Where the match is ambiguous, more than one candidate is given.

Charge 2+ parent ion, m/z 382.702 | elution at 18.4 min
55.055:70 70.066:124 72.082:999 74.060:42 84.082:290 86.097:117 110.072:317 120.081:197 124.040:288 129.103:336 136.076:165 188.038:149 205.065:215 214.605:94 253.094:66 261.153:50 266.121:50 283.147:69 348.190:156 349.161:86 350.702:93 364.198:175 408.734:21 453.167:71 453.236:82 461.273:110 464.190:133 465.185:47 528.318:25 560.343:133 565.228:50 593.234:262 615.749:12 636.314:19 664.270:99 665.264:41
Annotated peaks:
| m/z | ion |
|---|---|
| 72.08 | Imm-V |
| 84.08 | Imm-K-NH3 |
| 86.10 | Imm-L/I |
| 129.10 | y1-H2O |
| 205.07 | b2 |
| 261.15 | y2 |
| 348.19 | y3 |
| 350.70 | prec-CH4SO++ |
| 461.27 | y4 |
| 560.34 | y5 |
Peptide call: GM[Oxidation]VISNK
Reliability: near certain, 99%
Modified residues: oxidation on M2
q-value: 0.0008
Source protein: 40S ribosomal protein S11, putative (PF3D7_0317600, O77381)
Order not shown by the fragments: G1-M2, N6-K7

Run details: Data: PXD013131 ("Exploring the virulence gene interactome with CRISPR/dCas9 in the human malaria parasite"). The sample analysed here came from Plasmodium falciparum 3D7. Experimental condition: strain: 3D7. The peptides come from proteins digested with trypsin. The mass spectrometer used was Q Exactive HF-X, with HCD as the fragmentation method.